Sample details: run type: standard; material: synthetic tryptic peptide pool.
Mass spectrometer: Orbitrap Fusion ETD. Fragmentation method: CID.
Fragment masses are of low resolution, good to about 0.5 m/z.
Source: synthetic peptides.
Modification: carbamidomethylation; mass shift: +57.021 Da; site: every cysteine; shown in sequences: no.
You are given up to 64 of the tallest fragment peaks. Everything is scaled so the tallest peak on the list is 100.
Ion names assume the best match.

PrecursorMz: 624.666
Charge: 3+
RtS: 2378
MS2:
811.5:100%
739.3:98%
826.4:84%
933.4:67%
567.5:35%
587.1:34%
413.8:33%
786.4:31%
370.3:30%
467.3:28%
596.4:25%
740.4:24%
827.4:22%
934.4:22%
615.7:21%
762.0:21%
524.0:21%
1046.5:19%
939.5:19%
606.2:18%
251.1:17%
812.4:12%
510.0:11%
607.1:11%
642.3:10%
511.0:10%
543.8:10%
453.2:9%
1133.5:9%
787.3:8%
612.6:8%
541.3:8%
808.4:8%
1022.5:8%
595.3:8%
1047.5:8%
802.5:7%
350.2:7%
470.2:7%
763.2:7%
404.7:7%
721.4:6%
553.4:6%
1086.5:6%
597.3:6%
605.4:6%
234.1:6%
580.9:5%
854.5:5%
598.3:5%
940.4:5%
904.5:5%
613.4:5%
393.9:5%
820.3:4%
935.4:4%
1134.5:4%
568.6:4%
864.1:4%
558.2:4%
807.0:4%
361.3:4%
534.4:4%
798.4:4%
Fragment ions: y5 (541.3); y6 (642.3); y7 (739.3); y7 2+ (370.3); y8 (826.4); y8 2+ (413.8); y9 (939.5); y9 2+ (470.2); y10 (1086.5); y10 2+ (543.8); y13 2+ (762.0); y14 2+ (811.5); y15 3+ (587.1); b2 (251.1); b3 (350.2); b6 (786.4); b7 (933.4); b7 2+ (467.3); b8 (1046.5); b8 2+ (524.0); b9 (1133.5); b9 2+ (567.5); b10 2+ (615.7); b14 2+ (807.0); y7-H2O (721.4); y8-H2O (808.4); b9-H2O 2+ (558.2); y7 isotope (740.4); b6 isotope (787.3); y8 isotope (827.4); b7 isotope (934.4); y9 isotope (940.4); b8 isotope (1047.5); b9 isotope (1134.5)
Putative peptide: IHVCLYFISPTGHSLK (prob. 99%)
Modified residues: only the fixed ones | Calculated monoisotopic mass: 1870.9764 Da | Intensity explained: 79% | Bonds covered: 10 of 15 | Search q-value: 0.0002 | Observed mass: 1870.976 Da